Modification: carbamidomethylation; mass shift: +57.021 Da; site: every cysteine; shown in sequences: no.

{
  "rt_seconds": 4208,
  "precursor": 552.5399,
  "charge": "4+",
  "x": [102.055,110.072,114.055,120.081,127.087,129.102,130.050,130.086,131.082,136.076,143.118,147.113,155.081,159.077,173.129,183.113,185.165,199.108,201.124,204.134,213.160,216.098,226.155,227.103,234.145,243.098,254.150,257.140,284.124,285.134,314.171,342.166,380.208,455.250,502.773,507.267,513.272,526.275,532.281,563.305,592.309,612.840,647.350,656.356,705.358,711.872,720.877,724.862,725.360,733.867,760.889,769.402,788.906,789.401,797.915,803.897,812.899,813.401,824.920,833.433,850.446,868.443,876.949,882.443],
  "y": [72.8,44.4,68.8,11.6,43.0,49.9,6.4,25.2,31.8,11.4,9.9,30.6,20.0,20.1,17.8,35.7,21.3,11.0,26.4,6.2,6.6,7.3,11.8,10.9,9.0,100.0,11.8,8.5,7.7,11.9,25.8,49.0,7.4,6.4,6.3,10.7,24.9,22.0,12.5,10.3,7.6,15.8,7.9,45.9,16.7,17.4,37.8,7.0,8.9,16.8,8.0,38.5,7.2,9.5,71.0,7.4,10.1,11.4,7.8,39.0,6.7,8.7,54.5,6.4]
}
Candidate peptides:
  [Acetyl]-AEVLSAGPESVAGCRARAVHK	0.99
Chemical formula: C92H155N31O30S | Theoretical neutral mass: 2206.1277 Da | Share of listed intensity explained: 82% | Species: Mus musculus | Precursor neutral mass: 2206.130 Da
Identified fragments: [(102.055, "imm E"), (110.072, "imm H"), (114.055, "b1"), (127.087, "internal GP-CO"), (129.102, "y1-H2O"), (130.086, "y1-NH3"), (131.082, "internal SA-CO"), (147.113, "y1"), (155.081, "internal GP"), (159.077, "internal SA"), (173.129, "internal LS-CO"), (183.113, "internal LS-H2O"), (185.165, "internal VL-CO"), (199.108, "internal PE-CO"), (201.124, "internal LS"), (213.160, "internal VL"), (216.098, "internal SAG"), (227.103, "internal PE"), (243.098, "b2"), (284.124, "internal GPE"), (314.171, "a3"), (342.166, "b3"), (455.250, "b4"), (513.272, "y14+++"), (532.281, "y15+++"), (563.305, "y10++"), (612.840, "y11++"), (647.350, "y12-H2O++"), (656.356, "y12++"), (711.872, "y13-H2O++"), (720.877, "y13++"), (760.889, "y14-NH3++"), (769.402, "y14++"), (788.906, "y15-H2O++"), (789.401, "y15-NH3++"), (797.915, "y15++"), (824.920, "y16-NH3++"), (833.433, "y16++"), (876.949, "y17++")]

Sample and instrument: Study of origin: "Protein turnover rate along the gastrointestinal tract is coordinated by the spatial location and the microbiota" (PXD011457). The sample analysed here came from Mus musculus. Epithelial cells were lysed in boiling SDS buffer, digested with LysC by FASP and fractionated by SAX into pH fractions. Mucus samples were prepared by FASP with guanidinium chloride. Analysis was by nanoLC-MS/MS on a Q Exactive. Conditions of this sample: fraction: SAX fraction pH 11. Ions fragmented via HCD.